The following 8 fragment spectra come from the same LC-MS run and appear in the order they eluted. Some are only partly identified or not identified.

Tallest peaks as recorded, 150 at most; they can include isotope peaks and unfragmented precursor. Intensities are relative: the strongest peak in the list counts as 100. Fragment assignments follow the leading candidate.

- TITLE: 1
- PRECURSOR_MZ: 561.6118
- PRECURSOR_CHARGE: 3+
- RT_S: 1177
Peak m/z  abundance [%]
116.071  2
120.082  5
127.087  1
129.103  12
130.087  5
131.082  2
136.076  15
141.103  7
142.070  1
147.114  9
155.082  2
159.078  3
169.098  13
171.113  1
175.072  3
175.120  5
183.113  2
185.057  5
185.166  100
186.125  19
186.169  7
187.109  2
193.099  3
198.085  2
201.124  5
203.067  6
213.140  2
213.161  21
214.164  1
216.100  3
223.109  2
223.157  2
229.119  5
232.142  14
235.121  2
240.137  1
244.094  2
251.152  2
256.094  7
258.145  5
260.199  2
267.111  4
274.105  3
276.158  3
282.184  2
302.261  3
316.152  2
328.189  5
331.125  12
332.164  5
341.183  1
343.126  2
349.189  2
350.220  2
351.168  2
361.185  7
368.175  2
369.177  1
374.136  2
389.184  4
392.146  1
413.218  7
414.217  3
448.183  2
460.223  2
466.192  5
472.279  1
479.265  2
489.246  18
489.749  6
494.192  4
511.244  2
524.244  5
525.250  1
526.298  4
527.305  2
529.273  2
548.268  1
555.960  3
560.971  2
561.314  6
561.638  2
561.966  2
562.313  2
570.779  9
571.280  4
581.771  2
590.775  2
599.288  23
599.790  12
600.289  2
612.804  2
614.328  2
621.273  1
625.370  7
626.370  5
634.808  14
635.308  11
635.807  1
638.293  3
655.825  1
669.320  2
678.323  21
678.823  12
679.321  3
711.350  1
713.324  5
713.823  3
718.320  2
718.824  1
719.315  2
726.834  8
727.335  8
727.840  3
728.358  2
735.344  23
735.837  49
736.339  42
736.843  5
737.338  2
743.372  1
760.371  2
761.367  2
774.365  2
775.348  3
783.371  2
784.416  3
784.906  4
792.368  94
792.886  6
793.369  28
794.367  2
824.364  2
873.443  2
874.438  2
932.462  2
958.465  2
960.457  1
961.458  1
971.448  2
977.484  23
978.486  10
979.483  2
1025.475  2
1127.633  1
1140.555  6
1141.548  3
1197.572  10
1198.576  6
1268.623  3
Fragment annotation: int GP-CO at 127.087; int SA-CO at 131.082; imm. Y at 136.076; int GP at 155.082; int SA at 159.078; int DS-CO at 175.072; y1 at 175.120; int DS-H2O at 185.057; a2 at 185.166; a2 13C at 186.169; int ID-CO at 201.124; int DS at 203.067; b2 at 213.161; b2 13C at 214.164; int SAG at 216.100; int ID at 229.119; y2 at 232.142; int DSA-H2O at 256.094; int DSA at 274.105; int IDS at 316.152; b3 at 328.189; int DSAG at 331.125; int YK[Carbamidomethyl] at 349.189; y3 at 361.185; y6++ at 368.175; y8++ at 489.246; y8++ 13C at 489.749; y4 at 524.244; y4 13C at 525.250; y9++ at 570.779; y9++ 13C at 571.280; y10-NH3++ at 590.775; y10++ at 599.288; y10++ 13C at 599.790; y10++ 13C2 at 600.289; y11++ at 634.808; y11++ 13C at 635.308; y11++ 13C2 at 635.807; y5 at 638.293; y12-H2O++ at 669.320; y12++ at 678.323; y12++ 13C at 678.823; y12++ 13C2 at 679.321; y6-NH3 at 718.320; y13-H2O++ at 726.834; y13-H2O++ 13C at 727.335; y13-H2O++ 13C2 at 727.840; y6 at 735.344; y13++ at 735.837; y13++ 13C at 736.339; y13++ 13C2 at 736.843; y13++ 13C3 at 737.338; y7-NH3 at 775.348; y14-H2O++ at 783.371; y7 at 792.368; y7 13C at 793.369; y7 13C2 at 794.367; b8-H2O at 873.443; b8-NH3 at 874.438; y8-NH3 at 960.457; y8-NH3 13C at 961.458; y8 at 977.484; y8 13C at 978.486; y8 13C2 at 979.483; y9 at 1140.555; y10 at 1197.572; y10 13C at 1198.576
First choice: VIDSAGYK[Carbamidomethyl]GPNYEGR - favoured, 75%

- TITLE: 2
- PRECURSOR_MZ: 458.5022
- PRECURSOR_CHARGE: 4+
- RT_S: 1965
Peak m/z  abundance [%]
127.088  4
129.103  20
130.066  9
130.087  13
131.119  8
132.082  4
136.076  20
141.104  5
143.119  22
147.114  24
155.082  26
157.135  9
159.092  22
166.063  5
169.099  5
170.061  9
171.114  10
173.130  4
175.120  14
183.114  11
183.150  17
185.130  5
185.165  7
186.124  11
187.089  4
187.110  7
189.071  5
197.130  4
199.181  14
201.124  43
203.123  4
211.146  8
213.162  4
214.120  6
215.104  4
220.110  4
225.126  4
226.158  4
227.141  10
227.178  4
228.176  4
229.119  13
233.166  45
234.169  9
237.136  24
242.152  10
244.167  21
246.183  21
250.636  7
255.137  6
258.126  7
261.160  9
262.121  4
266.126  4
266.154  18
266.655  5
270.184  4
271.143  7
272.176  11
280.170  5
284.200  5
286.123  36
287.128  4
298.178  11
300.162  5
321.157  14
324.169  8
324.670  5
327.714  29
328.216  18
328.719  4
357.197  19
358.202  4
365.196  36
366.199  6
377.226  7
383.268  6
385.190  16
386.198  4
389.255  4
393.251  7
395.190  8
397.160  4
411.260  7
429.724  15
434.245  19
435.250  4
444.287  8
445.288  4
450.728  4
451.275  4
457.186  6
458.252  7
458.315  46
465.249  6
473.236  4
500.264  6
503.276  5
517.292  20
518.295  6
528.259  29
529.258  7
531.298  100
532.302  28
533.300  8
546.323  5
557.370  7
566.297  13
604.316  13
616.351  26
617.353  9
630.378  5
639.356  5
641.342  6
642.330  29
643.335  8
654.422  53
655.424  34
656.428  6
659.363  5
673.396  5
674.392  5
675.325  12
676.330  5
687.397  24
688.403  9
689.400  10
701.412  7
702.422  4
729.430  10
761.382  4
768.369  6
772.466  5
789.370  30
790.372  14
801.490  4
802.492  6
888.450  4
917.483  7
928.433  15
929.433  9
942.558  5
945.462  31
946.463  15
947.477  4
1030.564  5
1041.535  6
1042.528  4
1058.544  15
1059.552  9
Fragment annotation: y1-H2O at 129.103; y1-NH3 at 130.087; imm. Y at 136.076; y1 at 147.114; b2 at 237.136; y2 at 246.183; y5++ at 266.154; y5++ 13C at 266.655; int VGL at 270.184; int NVG at 271.143; int GLI at 284.200; int PGM at 286.123; int PGM 13C at 287.128; b3 at 365.196; b3 13C at 366.199; y3 at 377.226; int VGLI at 383.268; int PGMV at 385.190; b6++ at 395.190; y4 at 434.245; y4 13C at 435.250; precursor++++ at 458.252; b8++ at 473.236; a4 at 500.264; b4 at 528.259; b4 13C at 529.258; y5 at 531.298; y5 13C at 532.302; b11-H2O++ at 641.342; y6-NH3 at 642.330; y6-NH3 13C at 643.335; y6 at 659.363; b5 at 675.325; b5 13C at 676.330; a6 at 761.382; b6 at 789.370; b6 13C at 790.372; b7 at 888.450; b8-NH3 at 928.433; b8-NH3 13C at 929.433; y9 at 942.558; b8 at 945.462; b8 13C at 946.463; b9-NH3 at 1041.535; b9 at 1058.544; b9 13C at 1059.552
First choice: VHQYFNVGLIQPGMVK picked at isotope +1 - secure, 99%
Matched intensity: 40%

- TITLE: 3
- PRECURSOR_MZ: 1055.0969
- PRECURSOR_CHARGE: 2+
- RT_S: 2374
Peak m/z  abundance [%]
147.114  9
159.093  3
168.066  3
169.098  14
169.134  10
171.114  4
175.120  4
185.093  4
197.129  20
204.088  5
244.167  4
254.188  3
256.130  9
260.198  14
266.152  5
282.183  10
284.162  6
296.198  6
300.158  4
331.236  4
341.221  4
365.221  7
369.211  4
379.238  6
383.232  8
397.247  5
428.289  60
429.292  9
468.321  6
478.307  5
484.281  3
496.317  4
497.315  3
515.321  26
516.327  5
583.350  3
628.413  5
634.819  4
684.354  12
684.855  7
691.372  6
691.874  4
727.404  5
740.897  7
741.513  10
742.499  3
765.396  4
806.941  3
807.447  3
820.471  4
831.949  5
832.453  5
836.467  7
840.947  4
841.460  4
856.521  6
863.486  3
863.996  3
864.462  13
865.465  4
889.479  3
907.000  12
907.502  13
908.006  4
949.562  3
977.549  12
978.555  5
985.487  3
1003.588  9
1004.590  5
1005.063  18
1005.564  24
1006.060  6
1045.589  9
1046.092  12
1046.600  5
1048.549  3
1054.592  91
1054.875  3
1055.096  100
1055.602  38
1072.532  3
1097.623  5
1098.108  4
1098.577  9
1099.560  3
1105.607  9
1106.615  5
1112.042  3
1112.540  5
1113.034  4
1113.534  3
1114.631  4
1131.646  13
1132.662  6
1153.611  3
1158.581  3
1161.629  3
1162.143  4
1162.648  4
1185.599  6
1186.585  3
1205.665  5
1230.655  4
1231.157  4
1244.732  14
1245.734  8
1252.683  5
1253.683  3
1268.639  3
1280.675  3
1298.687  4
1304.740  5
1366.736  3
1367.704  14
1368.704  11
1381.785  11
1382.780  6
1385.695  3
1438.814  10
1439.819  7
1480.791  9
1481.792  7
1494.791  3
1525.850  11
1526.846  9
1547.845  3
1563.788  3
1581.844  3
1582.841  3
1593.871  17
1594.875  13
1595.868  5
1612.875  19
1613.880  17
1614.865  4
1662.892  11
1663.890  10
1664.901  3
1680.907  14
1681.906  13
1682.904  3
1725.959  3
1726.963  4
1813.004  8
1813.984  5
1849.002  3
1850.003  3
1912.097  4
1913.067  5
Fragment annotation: y1 at 147.114; int PA at 169.098; a2 at 169.134; int SP at 185.093; b2 at 197.129; int SPA at 256.130; y2 at 260.198; int PVS-H2O at 266.152; int PAI at 282.183; int PVS at 284.162; b3 at 296.198; y3 at 331.236; b4-H2O at 365.221; b4 at 383.232; int PVSL at 397.247; y4 at 428.289; y4 13C at 429.292; a5 at 468.321; b5-H2O at 478.307; int PVSLS at 484.281; b5 at 496.317; b5 13C at 497.315; y5 at 515.321; y5 13C at 516.327; b6 at 583.350; y6 at 628.413; b13++ at 684.354; b13++ 13C at 684.855; b8 at 727.404; b14++ at 740.897; y15++ at 806.941; y15++ 13C at 807.447; b16-H2O++ at 831.949; b16-H2O++ 13C at 832.453; a9 at 836.467; y8 at 856.521; y16++ at 863.486; b9 at 864.462; b9 13C at 865.465; b17++ at 889.479; y17++ at 907.000; y17++ 13C at 907.502; y17++ 13C2 at 908.006; b10 at 977.549; b10 13C at 978.555; y9 at 1003.588; y9 13C at 1004.590; y19++ at 1005.063; y19++ 13C at 1005.564; y19++ 13C2 at 1006.060; precursor-H2O++ at 1045.589; precursor-H2O++ 13C at 1046.092; precursor-H2O++ 13C2 at 1046.600; precursor++ at 1054.592; precursor++ 13C at 1055.096; precursor++ 13C2 at 1055.602; b11 at 1105.607; b11 13C at 1106.615; y10-NH3 at 1114.631; y10 at 1131.646; y11 at 1244.732; y11 13C at 1245.734; b12 at 1252.683; b12 13C at 1253.683; b13 at 1367.704; b13 13C at 1368.704; y12 at 1381.785; y12 13C at 1382.780; y13 at 1438.814; y13 13C at 1439.819; b14 at 1480.791; b14 13C at 1481.792; y14 at 1525.850; y14 13C at 1526.846; b15 at 1593.871; b15 13C at 1594.875; b15 13C2 at 1595.868; y15 at 1612.875; y15 13C at 1613.880; b16-H2O at 1662.892; b16-H2O 13C at 1663.890; b16-H2O 13C2 at 1664.901; b16 at 1680.907; b16 13C at 1681.906; b16 13C2 at 1682.904; y16 at 1725.959; y16 13C at 1726.963; y17 at 1813.004; b18 at 1849.002; b18 13C at 1850.003
First choice: VPVSLSSGHLQFDLLSPAIK picked at isotope +1 - secure, 99%
Matched intensity: 81%

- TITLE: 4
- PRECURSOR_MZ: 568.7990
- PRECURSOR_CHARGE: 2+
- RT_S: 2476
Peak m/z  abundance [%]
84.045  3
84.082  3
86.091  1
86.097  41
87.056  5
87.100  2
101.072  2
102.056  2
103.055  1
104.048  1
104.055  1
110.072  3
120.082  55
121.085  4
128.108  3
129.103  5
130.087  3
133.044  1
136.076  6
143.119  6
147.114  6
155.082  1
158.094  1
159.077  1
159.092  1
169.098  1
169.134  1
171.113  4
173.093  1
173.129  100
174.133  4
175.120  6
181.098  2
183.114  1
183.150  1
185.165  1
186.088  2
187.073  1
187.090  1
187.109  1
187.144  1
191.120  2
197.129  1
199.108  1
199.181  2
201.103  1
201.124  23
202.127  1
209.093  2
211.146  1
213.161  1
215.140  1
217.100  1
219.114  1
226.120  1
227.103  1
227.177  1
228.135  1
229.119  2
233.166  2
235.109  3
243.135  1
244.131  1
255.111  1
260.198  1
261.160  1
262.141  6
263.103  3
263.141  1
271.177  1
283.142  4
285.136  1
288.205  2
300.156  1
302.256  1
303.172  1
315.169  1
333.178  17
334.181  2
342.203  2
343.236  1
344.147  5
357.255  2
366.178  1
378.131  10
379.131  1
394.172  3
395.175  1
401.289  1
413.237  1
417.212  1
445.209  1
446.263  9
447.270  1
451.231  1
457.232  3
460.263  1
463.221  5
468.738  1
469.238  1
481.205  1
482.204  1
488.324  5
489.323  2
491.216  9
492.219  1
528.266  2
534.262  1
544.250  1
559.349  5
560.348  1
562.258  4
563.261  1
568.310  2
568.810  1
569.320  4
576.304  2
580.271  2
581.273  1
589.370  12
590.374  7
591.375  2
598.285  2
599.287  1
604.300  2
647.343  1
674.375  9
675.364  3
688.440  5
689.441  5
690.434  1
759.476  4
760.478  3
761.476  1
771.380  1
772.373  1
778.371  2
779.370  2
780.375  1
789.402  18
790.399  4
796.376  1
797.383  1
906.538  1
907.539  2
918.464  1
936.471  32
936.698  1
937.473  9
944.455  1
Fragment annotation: imm. K-NH3 at 84.082; imm. L/I at 86.097; imm. L/I 13C at 87.100; imm. F at 120.082; imm. F 13C at 121.085; y1-H2O at 129.103; y1-NH3 at 130.087; y1 at 147.114; int AD-CO at 159.077; a2 at 173.129; a2 13C at 174.133; b2-H2O at 183.114; int AD at 187.073; int LI-CO at 199.181; b2 at 201.124; b2 13C at 202.127; int LI at 227.177; int DL at 229.119; int LF-CO at 233.166; int FN[Deamidated]-CO at 235.109; y2-H2O at 244.131; int LF at 261.160; y2 at 262.141; int FN[Deamidated] at 263.103; int IAD at 300.156; y3-H2O at 315.169; y3 at 333.178; y3 13C at 334.181; int DLI at 342.203; int N[Deamidated]DL at 344.147; int FN[Deamidated]D at 378.131; int FN[Deamidated]D 13C at 379.131; b4-H2O at 445.209; y4 at 446.263; y4 13C at 447.270; int N[Deamidated]DLI at 457.232; b4 at 463.221; y8++ at 468.738; y8++ 13C at 469.238; int LFN[Deamidated]D at 491.216; int LFN[Deamidated]D 13C at 492.219; y5 at 559.349; y5 13C at 560.348; y6 at 674.375; y7-NH3 at 772.373; y7 at 789.402; y7 13C at 790.399; y8-H2O at 918.464; y8 at 936.471; y8 13C at 937.473
First choice: SLFN[Deamidated]DLIADK - secure, 99%
Matched intensity: 69%

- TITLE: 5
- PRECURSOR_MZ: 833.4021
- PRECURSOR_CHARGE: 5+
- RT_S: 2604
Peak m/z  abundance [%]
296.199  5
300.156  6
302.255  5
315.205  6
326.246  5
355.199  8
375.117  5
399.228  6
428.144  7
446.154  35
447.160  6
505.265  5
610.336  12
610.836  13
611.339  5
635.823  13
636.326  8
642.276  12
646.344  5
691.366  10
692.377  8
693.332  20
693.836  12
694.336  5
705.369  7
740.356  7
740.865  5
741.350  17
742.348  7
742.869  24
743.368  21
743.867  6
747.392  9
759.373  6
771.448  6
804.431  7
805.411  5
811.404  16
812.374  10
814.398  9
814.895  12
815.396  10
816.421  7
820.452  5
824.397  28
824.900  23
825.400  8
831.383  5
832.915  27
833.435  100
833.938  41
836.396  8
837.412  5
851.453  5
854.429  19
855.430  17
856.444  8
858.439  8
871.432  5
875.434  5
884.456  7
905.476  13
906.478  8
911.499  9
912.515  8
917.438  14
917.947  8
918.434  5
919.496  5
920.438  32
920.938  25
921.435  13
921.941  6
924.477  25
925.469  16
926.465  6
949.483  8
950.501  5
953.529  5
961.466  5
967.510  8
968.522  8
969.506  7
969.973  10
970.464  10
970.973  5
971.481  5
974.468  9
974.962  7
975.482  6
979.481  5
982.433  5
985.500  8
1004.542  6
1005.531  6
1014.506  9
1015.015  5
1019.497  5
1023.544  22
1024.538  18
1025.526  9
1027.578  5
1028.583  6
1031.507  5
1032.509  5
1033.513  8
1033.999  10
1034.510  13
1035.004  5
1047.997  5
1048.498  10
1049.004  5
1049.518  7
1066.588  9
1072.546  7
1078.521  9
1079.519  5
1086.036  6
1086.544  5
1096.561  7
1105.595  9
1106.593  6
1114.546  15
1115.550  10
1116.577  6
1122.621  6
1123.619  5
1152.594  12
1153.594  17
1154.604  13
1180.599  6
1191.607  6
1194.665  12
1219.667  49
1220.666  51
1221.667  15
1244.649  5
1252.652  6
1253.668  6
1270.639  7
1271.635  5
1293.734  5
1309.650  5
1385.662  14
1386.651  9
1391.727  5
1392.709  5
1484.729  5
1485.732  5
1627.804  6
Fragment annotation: b3 at 300.156; y3-H2O at 355.199; b4 at 399.228; y12++ at 635.823; y12++ 13C at 636.326; y6 at 646.344; y13++ at 693.332; y13++ 13C at 693.836; y13++ 13C2 at 694.336; y14++ at 742.869; y14++ 13C at 743.368; y14++ 13C2 at 743.867; y7 at 747.392; b7 at 759.373; b15++ at 814.398; b15++ 13C at 814.895; b15++ 13C2 at 815.396; y15++ at 824.397; y15++ 13C at 824.900; y15++ 13C2 at 825.400; b8 at 858.439; y8 at 884.456; y16++ at 917.438; y16++ 13C at 917.947; b17++ at 920.438; b17++ 13C at 920.938; b17++ 13C2 at 921.435; b17++ 13C3 at 921.941; b18++ at 969.973; y17++ at 974.468; y17++ 13C at 974.962; y9 at 985.500; b19++ at 1033.999; b19++ 13C at 1034.510; b19++ 13C2 at 1035.004; y18++ at 1047.997; y18++ 13C at 1048.498; y18++ 13C2 at 1049.004; b10 at 1072.546; y10 at 1114.546; y10 13C at 1115.550; b11-H2O at 1153.594; b11-H2O 13C at 1154.604; y12 at 1270.639; y12 13C at 1271.635; y13 at 1385.662; y14 at 1484.729; y14 13C at 1485.732; b15 at 1627.804
First choice: TPTVTC[Carbamidomethyl]VVVDVGHDFPDVQFNWYVDGVETHTATTEPK picked at isotope +2 - probable, 95%
Matched intensity: 34%

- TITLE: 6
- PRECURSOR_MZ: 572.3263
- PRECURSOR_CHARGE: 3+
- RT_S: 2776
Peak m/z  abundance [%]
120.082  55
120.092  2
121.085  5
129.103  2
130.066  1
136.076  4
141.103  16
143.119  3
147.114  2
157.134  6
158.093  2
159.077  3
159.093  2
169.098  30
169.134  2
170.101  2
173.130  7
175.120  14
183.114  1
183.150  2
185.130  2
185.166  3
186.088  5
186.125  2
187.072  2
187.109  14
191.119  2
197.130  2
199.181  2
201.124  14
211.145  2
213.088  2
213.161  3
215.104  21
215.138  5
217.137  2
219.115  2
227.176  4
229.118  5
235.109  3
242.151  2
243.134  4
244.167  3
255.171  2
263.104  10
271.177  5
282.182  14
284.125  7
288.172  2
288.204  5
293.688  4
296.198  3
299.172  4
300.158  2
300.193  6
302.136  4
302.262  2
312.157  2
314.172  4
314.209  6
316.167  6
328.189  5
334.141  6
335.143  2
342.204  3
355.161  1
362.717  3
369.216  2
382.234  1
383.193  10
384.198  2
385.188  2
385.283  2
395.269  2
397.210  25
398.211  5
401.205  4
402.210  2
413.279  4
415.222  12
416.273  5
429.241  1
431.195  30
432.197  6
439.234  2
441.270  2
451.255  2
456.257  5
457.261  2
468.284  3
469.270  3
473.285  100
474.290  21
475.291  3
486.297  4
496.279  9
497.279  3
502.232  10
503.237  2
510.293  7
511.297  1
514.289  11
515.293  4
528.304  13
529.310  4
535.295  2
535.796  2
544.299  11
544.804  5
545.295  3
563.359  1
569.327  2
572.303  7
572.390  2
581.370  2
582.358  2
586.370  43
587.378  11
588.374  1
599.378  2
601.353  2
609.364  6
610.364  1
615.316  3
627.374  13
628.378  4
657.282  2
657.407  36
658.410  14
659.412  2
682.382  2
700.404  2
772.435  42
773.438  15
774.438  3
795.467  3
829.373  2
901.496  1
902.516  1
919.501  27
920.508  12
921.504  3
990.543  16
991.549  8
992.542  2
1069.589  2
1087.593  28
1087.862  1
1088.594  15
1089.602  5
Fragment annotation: imm. F at 120.082; imm. F 13C at 121.085; int PA-CO at 141.103; int AI-CO at 157.134; y1-NH3 at 158.093; int DA-CO at 159.077; int PA at 169.098; int PA 13C at 170.101; int SL-CO at 173.130; y1 at 175.120; int SL-H2O at 183.114; int LP-CO at 183.150; int AI at 185.130; int GQ at 186.088; int DA at 187.072; a2 at 187.109; int AF-CO at 191.119; int LL-CO at 199.181; int SL at 201.124; int LP at 211.145; b2 at 215.104; int AF at 219.115; int LL at 227.176; int FD-CO at 235.109; int QL at 242.151; int FD at 263.104; y2-NH3 at 271.177; int LPA at 282.182; int DVS-H2O at 284.125; y2 at 288.204; y5++ at 293.688; int SLL-H2O at 296.198; int IGQ at 299.172; int DAI at 300.158; int VSL at 300.193; int DVS at 302.136; b3 at 314.172; int SLL at 314.209; int PAF at 316.167; int AFD at 334.141; int AFD 13C at 335.143; b4-H2O at 383.193; b4-H2O 13C at 384.198; int LLPA at 395.269; b4 at 401.205; b4 13C at 402.210; int VSLL at 413.279; int DVSL at 415.222; int PAFD at 431.195; int PAFD 13C at 432.197; y8-H2O++ at 451.255; y4-NH3 at 456.257; y4-NH3 13C at 457.261; y4 at 473.285; y4 13C at 474.290; y4 13C2 at 475.291; a5 at 486.297; b5-H2O at 496.279; b5-H2O 13C at 497.279; int PAFDA at 502.232; int PAFDA 13C at 503.237; b5 at 514.289; b5 13C at 515.293; y10-H2O++ at 535.295; y10-H2O++ 13C at 535.796; y10++ at 544.299; y10++ 13C at 544.804; y5 at 586.370; y5 13C at 587.378; a6 at 599.378; b6-H2O at 609.364; b6-H2O 13C at 610.364; int PAFDAI at 615.316; b6 at 627.374; b6 13C at 628.378; y6 at 657.407; y6 13C at 658.410; y6 13C2 at 659.412; y7 at 772.435; y7 13C at 773.438; y7 13C2 at 774.438; b8 at 795.467; y8-H2O at 901.496; y8 at 919.501; y8 13C at 920.508; y8 13C2 at 921.504; y9 at 990.543; y9 13C at 991.549; y10-H2O at 1069.589; y10 at 1087.593; y10 13C at 1088.594; y10 13C2 at 1089.602
First choice: VDVSLLPAFDAIGQLR picked at isotope +1 - secure, 99%
Matched intensity: 83%

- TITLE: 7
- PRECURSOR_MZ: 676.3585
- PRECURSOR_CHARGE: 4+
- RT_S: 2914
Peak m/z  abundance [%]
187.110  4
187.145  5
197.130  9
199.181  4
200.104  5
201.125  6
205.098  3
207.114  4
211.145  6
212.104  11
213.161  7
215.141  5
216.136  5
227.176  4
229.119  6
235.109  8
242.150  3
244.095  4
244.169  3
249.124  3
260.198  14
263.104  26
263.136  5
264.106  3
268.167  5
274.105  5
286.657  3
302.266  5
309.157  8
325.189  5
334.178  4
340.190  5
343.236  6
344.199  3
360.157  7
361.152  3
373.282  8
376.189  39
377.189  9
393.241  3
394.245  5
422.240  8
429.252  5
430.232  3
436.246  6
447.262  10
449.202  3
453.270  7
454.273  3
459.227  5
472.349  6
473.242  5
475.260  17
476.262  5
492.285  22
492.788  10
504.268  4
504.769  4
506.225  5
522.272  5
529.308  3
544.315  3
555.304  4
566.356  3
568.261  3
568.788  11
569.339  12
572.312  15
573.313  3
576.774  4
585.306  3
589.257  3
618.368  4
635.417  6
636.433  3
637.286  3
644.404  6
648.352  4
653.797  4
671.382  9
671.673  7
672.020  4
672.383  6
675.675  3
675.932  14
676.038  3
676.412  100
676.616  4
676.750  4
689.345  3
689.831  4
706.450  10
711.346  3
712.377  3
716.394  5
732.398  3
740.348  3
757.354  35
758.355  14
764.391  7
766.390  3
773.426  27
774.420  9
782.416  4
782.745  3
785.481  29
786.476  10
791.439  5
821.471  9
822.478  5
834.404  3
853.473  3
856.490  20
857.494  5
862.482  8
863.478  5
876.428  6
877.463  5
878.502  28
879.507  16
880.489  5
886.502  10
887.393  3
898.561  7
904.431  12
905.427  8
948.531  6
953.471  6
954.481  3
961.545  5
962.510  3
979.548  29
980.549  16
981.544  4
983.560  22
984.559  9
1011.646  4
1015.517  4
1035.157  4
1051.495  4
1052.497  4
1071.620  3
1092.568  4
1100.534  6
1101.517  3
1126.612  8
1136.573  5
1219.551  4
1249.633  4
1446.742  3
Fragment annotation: y3++ at 187.145; a2 at 235.109; int GDA at 244.095; y2 at 260.198; b2 at 263.104; b2 13C at 264.106; int TGD at 274.105; int PPN at 309.157; int PNL at 325.189; int LYG at 334.178; y3 at 373.282; b3 at 376.189; b3 13C at 377.189; int PPNL at 422.240; a4 at 447.262; int LYGD at 449.202; y4 at 472.349; b4 at 475.260; b4 13C at 476.262; a5 at 544.315; y10-NH3++ at 555.304; b5 at 572.312; b5 13C at 573.313; int PPNLY at 585.306; int PVPPNL at 618.368; y5 at 635.417; b6 at 671.382; b6 13C at 672.383; y6 at 706.450; y7 at 821.471; y7 13C at 822.478; y8 at 878.502; y8 13C at 879.507; y9-H2O at 961.545; b9-NH3 at 962.510; y9 at 979.548; y9 13C at 980.549; y9 13C2 at 981.544; y18++ at 1015.517; y10 at 1126.612
First choice: FDLVPVPPNLYGDFFTGDAYVILK picked at isotope +2 - probable, 95%
Matched intensity: 32%

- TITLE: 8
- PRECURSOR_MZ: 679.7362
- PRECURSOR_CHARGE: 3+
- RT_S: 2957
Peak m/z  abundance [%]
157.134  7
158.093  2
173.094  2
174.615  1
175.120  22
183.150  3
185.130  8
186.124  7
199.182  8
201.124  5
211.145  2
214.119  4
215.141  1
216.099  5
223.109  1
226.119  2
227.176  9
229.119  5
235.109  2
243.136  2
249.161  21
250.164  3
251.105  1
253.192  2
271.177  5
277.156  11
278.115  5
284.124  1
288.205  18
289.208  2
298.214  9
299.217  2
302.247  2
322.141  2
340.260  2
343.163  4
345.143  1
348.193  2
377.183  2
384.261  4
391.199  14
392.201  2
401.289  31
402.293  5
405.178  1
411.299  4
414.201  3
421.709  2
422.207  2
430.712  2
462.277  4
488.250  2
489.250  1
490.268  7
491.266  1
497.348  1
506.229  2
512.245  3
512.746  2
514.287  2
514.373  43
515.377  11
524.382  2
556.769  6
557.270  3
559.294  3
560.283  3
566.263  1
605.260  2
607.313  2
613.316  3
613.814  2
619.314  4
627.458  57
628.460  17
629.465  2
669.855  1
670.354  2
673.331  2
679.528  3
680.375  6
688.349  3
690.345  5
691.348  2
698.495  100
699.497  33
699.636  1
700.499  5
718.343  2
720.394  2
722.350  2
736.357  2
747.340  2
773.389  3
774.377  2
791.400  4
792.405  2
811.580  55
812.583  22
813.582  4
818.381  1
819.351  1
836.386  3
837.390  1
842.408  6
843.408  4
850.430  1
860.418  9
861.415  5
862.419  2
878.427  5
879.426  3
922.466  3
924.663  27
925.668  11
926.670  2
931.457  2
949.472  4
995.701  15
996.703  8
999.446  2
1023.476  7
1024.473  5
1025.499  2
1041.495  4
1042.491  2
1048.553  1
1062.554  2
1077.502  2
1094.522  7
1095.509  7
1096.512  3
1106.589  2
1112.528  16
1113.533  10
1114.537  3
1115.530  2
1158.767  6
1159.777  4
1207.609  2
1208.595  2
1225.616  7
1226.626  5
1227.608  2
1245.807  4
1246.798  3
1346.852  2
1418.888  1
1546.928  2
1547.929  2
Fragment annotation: int AL-CO at 157.134; y1-NH3 at 158.093; int AT at 173.094; y1 at 175.120; int AL at 185.130; int NV-CO at 186.124; int LL-CO at 199.182; int VE-CO at 201.124; int NV at 214.119; int SY-CO at 223.109; int LL at 227.176; int VE at 229.119; int YA at 235.109; a2 at 249.161; a2 13C at 250.164; int SY at 251.105; y2-NH3 at 271.177; b2 at 277.156; int YN at 278.115; y2 at 288.205; y2 13C at 289.208; int ALL at 298.214; int ALL 13C at 299.217; int SYA at 322.141; int LLL at 340.260; int NVE at 343.163; int YAL at 348.193; int YNV at 377.183; y3-NH3 at 384.261; b3 at 391.199; b3 13C at 392.201; y3 at 401.289; y3 13C at 402.293; int LLAL at 411.299; int NVEA at 414.201; a4 at 462.277; b4 at 490.268; y4-NH3 at 497.348; int YNVE at 506.229; y4 at 514.373; y4 13C at 515.377; b5 at 619.314; y5 at 627.458; y5 13C at 628.460; y5 13C2 at 629.465; b6 at 690.345; b6 13C at 691.348; y6 at 698.495; y6 13C at 699.497; y6 13C2 at 700.499; b7-H2O at 773.389; b7-NH3 at 774.377; b7 at 791.400; b7 13C at 792.405; y7 at 811.580; y7 13C at 812.583; y7 13C2 at 813.582; a8 at 850.430; b8-H2O at 860.418; b8-H2O 13C at 861.415; b8-H2O 13C2 at 862.419; b8 at 878.427; b8 13C at 879.426; y8 at 924.663; y8 13C at 925.668; y8 13C2 at 926.670; y9 at 995.701; y9 13C at 996.703; b9-H2O at 1023.476; b9-H2O 13C at 1024.473; b9 at 1041.495; b9 13C at 1042.491; b10-H2O at 1094.522; b10-NH3 at 1095.509; b10-NH3 13C at 1096.512; b10 at 1112.528; b10 13C at 1113.533; b10 13C2 at 1114.537; y10 at 1158.767; y10 13C at 1159.777; b11-H2O at 1207.609; b11-NH3 at 1208.595; b11 at 1225.616; b11 13C at 1226.626; y11 at 1245.807; y12 at 1346.852; y14 at 1546.928; y14 13C at 1547.929
First choice: LYNVEATSYALLALLLLR picked at isotope +1 - secure, 99%
Matched intensity: 85%

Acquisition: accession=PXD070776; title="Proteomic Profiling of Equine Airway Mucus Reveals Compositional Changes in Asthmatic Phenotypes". The specimen is from Equus caballus. Sample conditions: material: airway mucus from bronchoalveolar lavage fluid; extract: Alcian Blue precipitated mucus pellet, FASP tryptic digest. The sample was digested using trypsin. Spectra were recorded on Q Exactive HF using HCD fragmentation.